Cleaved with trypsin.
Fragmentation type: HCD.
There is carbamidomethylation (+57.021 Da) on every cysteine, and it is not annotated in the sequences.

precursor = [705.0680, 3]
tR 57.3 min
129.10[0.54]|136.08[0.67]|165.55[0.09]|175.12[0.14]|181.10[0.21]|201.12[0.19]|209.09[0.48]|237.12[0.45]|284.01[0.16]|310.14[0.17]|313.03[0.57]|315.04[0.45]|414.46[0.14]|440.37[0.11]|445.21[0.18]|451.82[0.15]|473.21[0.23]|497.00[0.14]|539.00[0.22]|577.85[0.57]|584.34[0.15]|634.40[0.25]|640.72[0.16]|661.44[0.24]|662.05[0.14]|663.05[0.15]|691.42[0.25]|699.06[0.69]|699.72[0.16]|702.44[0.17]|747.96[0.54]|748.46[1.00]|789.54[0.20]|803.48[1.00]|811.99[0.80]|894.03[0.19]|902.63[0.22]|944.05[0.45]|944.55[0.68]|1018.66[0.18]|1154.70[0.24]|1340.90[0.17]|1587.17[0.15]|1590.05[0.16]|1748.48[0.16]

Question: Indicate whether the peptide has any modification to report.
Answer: The answer is no.

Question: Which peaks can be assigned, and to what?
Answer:
* 175.12 = y1
* 661.44 = y5
* 789.54 = y6
* 902.63 = y7
* 451.82 = y7^2
* 1154.70 = y9
* 577.85 = y9^2
* 634.40 = y10^2
* 691.42 = y11^2
* 747.96 = y12^2
* 811.99 = y13^2
* 944.05 = y15^2
* 662.05 = y16^3
* 803.48 = y13-NH3^2
* 209.09 = b2-H2O
* 310.14 = b3-H2O
* 473.21 = b4-H2O
* 699.06 = p-H2O^3
* 136.08 = imm Y
* 944.55 = y15^2 iso1

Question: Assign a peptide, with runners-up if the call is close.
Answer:
1. EPTYQLNIHDIKLLFLR - 99%